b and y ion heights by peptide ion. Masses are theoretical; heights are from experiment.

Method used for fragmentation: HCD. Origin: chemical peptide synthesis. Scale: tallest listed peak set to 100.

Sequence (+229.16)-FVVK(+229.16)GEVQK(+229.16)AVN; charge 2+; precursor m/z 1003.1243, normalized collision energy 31
377.239 13 b1
476.307 15 b2
575.375 11 b3
660.424 7 y4
673.416 3 b8^2
715.940 5 y9^2
765.474 5 y10^2
788.483 8 y5
815.009 11 y11^2
852.045 36 b9^2
887.551 73 y6
932.633 16 b4
937.098 100 b11^2
989.655 3 b5
1073.615 14 y8
1118.697 6 b6
1217.766 5 b7
1345.824 3 b8

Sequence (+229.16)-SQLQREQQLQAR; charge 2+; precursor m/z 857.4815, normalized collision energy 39
175.119 100 y1
246.156 18 y2
317.202 29 b1
374.215 11 y3
445.261 36 b2
486.277 8 b6^2
487.299 12 y4
558.345 25 b3
578.813 10 y9^2
614.336 33 b8^2
615.357 10 y5
635.355 8 y10^2
670.878 29 b9^2
686.403 29 b4
699.384 8 y11^2
734.907 61 b10^2
743.416 36 y6
770.426 57 b11^2
842.505 26 b5
872.458 20 y7
971.547 13 b6
1099.606 9 b7
1227.664 12 b8
1340.748 6 b9
1468.807 8 b10
1539.844 28 b11

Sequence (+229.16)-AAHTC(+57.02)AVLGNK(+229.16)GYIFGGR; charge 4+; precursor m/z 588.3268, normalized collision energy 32
175.119 5 y1
255.155 19 b3^2
289.162 2 y3
301.207 2 b1
305.679 18 b4^2
372.244 15 b2
385.203 1 y7^2
385.694 30 b5^2
421.213 59 b6^2
436.230 6 y4
470.747 34 b7^2
509.303 30 b3
527.289 9 b8^2
527.969 3 b11^3
546.977 2 b12^3
549.314 5 y5
555.800 2 b9^2
563.832 5 y8^2
601.331 2 b13^3
610.351 6 b4
614.668 2 y15^3
620.854 12 y9^2
639.026 2 b14^3
649.364 88 y10^2
660.354 1 y16^3
705.906 100 y11^2
712.378 2 y6
726.063 3 b17^3
755.441 48 y12^2
769.399 8 y7
790.959 57 y13^2
791.450 44 b11^2
841.419 3 b6
870.974 32 y14^2
921.498 10 y15^2
940.487 3 b7
1297.721 1 y10

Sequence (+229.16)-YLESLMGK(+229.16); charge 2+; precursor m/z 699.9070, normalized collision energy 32
376.276 57 y1
393.234 100 b1
433.297 74 y2
506.318 59 b2
564.338 79 y3
635.360 88 b3
677.422 37 y4
722.392 50 b4
764.454 95 y5
835.476 61 b5
893.496 74 y6
966.517 44 b6
1006.580 80 y7
1023.538 18 b7

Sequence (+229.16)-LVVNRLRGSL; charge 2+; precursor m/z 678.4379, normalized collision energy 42
132.102 9 y1
219.134 6 y2
343.254 100 b1
406.271 8 b5^2
432.257 21 y4
442.323 74 b2
507.314 6 y9^2
540.864 23 b7^2
541.391 45 b3
545.341 11 y5
569.375 9 b8^2
612.891 23 b9^2
655.434 28 b4
701.442 11 y6
815.485 8 y7
914.553 6 y8
924.619 6 b6
1013.621 11 y9

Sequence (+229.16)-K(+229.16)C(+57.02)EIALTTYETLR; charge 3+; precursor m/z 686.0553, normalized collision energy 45
175.119 75 y1
288.203 13 y2
294.218 8 b1^2
374.233 12 b2^2
389.251 23 y3
438.754 100 b3^2
495.296 40 b4^2
518.293 9 y4
530.815 70 b5^2
587.357 24 b6^2
637.881 17 b7^2
681.357 9 y5
688.405 4 b8^2
747.459 2 b2
834.458 4 b10^2
876.501 15 b3
883.452 14 y7
941.523 2 b12^2
989.585 8 b4
996.536 9 y8
1060.623 8 b5
1067.573 14 y9
1173.707 3 b6
1180.657 8 y10
1309.700 3 y11
1469.730 4 y12

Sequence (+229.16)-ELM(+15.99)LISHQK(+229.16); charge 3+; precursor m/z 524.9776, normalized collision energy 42
321.200 18 y3^2
359.213 12 b1
364.716 7 y4^2
376.276 100 y1
421.258 1 y5^2
472.297 32 b2
504.334 48 y2
619.332 27 b3
641.393 14 y3
728.425 15 y4
732.416 10 b4
841.509 2 y5
845.500 2 b5
932.532 1 b6

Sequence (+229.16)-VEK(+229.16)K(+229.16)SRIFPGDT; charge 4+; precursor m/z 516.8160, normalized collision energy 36
120.066 41 y1
235.092 9 y2
329.239 3 b1
389.167 22 y4
391.604 6 b4^3
420.615 3 b5^3
472.648 12 b6^3
510.343 9 b7^3
536.235 6 y5
536.328 6 y10^3
559.366 19 b8^3
579.342 6 y11^3
591.717 9 b9^3
610.724 41 b10^3
649.066 100 b11^3

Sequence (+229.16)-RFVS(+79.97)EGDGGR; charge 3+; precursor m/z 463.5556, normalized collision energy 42
175.119 39 y1
193.639 45 b1^2
202.598 2 y4^2
232.140 17 y2
267.173 11 b2^2
289.162 100 y3
316.708 4 b3^2
386.271 7 b1
404.189 12 y4
461.210 38 y5
533.340 3 b2
590.253 8 y6
632.408 2 b3

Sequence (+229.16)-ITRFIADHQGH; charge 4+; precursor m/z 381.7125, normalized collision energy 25
156.077 17 y1
213.098 10 y2
239.611 26 y4^2
300.705 4 b3^2
332.644 3 y6^2
341.157 12 y3
343.254 4 b1
374.239 4 b4^2
389.186 1 y7^2
395.231 9 b8^3
430.781 7 b5^2
437.917 5 b9^3
444.302 2 b2
456.924 8 b10^3
462.720 1 y8^2
466.300 8 b6^2
478.216 3 y4
523.813 100 b7^2
591.294 2 y10^2
592.343 12 b8^2
593.243 1 y5
664.280 2 y6

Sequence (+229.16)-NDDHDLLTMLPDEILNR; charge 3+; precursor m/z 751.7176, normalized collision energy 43
175.119 6 y1
344.213 1 b1
356.167 18 b4^2
402.246 2 y3
413.680 100 b5^2
459.240 7 b2
470.222 20 b6^2
515.330 4 y4
526.764 3 b7^2
574.267 26 b3
644.373 12 y5
711.326 3 b4
759.400 3 y6
826.353 9 b5
856.452 19 y7
939.437 2 b6
969.536 2 y8
1100.577 3 y9
1201.625 4 y10
1314.709 1 y11